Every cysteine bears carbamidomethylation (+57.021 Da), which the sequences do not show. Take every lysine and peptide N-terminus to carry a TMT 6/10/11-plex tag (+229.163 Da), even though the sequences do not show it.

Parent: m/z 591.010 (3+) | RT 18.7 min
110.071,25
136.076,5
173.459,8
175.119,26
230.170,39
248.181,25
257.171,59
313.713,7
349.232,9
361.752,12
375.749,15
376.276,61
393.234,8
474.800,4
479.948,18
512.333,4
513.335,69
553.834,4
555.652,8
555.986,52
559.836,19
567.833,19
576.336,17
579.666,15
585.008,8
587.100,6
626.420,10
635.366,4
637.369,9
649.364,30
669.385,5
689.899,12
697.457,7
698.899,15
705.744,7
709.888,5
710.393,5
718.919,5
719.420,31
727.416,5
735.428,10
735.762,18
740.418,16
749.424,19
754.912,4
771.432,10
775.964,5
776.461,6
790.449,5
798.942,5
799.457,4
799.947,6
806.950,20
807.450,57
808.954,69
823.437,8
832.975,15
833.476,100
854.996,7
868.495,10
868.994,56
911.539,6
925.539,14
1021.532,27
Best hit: YKPTGEYVTVR
Conf.: almost certain
Theoretical neutral mass: 1770.0082 Da; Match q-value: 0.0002; Protein match: STE20-related kinase adapter protein alpha (STRADA, Q7RTN6); Precursor neutral mass: 1770.008 Da; Stretches of unproven order: P3-T4, G5-E6
What each peak is: 136.08 = Y immonium | 175.12 = y1 | 230.17 = cleaved tag | 375.75 = b2 2+ | 393.23 = b1 | 474.80 = b4 2+ | 567.83 = b6 2+ | 585.01 = p-H2O 3+ | 637.37 = y5 | 649.36 = b7 2+ | 689.90 = y10 2+ | 698.90 = b8 2+ | 740.42 = b9-H2O 2+ | 749.42 = b9 2+ | 790.45 = b10-NH3 2+ | 823.44 = y7 | 1021.53 = y9

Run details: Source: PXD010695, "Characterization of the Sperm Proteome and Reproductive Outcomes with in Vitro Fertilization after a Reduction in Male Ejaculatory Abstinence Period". The sample is from Homo sapiens. Conditions of this sample: material: sperm from semen; clinical group: normal. Digested with trypsin. Acquisition: HCD on Orbitrap Fusion.